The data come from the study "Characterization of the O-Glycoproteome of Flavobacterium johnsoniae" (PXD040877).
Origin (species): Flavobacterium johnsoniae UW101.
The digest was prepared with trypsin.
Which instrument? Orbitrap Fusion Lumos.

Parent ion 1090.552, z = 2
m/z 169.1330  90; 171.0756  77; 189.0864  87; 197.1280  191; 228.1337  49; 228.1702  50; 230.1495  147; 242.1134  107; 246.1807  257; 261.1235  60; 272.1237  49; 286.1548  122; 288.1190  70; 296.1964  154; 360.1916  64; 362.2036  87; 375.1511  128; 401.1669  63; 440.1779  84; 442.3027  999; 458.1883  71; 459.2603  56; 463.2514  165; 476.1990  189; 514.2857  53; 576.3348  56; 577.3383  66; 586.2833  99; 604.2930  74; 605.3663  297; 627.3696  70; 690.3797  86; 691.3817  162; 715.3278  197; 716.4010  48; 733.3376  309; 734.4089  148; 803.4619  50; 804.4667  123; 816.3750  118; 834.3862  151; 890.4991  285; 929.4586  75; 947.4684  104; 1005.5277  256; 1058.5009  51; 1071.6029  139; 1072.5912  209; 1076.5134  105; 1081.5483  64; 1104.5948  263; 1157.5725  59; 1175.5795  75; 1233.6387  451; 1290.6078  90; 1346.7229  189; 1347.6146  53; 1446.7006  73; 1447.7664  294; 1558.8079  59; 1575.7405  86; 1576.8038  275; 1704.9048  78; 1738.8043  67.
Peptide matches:
1. STADTKETIEVDGVEYPVVK 0.99
Modifications: none
Elemental formula: C95H154N22O36
Theoretical neutral mass: 2179.0896 Da
Intensity explained: 82%
Bond coverage: 14 of 19
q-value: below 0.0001
Organism: Flavobacterium johnsoniae
Residues the ladder does not order: S1-T2, A3-D4, G13-V14, P17-V18, V19-K20
Marked peaks: 442.3027 (y_4); 1233.6387 (y_11); 733.3376 (b_7); 605.3663 (y_5); 1447.7664 (y_13); 890.4991 (y_8); 1576.8038 (y_14); 1104.5948 (y_10); 246.1807 (y_2); 1005.5277 (y_9); 715.3278 (b_7-H2O); 197.1280 (int(PV)); 476.1990 (b_5); 1346.7229 (y_12); 296.1964 (int(PVV)); 834.3862 (b_8); 734.4089 (y_6); 230.1495 (int(TK)); 375.1511 (b_4); 816.3750 (b_8-H2O); 242.1134 (b_3-H2O); 1076.5134 (b_10); 947.4684 (b_9); 586.2833 (b_6-H2O); 1290.6078 (b_12); 169.1330 (int(PV-CO)); 189.0864 (b_2); 1575.7405 (b_15); 1704.9048 (y_15); 171.0756 (b_2-H2O); 929.4586 (b_9-H2O); 1175.5795 (b_11); 604.2930 (b_6); 1446.7006 (b_14); 458.1883 (b_5-H2O); 288.1190 (int(TAD)); 1738.8043 (b_16); 1081.5483 (parent-H2O(2+)); 360.1916 (int(YPV)); 401.1669 (int(EVDG)); 261.1235 (int(YP)); 1558.8079 (y_14-H2O); 1157.5725 (b_11-H2O); 459.2603 (int(YPVV)); 1058.5009 (b_10-H2O); 228.1702 (y_2-H2O); 272.1237 (int(VDG)); 716.4010 (y_6-H2O)